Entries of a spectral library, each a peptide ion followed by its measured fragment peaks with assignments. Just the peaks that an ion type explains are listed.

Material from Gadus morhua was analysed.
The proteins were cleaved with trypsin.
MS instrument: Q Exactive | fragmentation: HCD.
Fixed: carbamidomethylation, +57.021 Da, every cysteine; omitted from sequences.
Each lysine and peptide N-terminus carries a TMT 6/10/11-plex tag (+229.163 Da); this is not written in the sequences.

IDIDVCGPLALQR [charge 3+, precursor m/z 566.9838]
133.04	15	imm. C(cam)
155.08	5	int GP
175.12	14	y1
230.17	19	intact tag
343.25	7	b1
416.26	7	y3
458.28	26	b2
487.30	21	y4
571.37	14	b3
600.38	11	y5
686.39	100	b4
697.44	24	y6
754.46	30	y7
785.46	13	b5
914.49	17	y8
1002.51	6	b7
Probability correct: 99%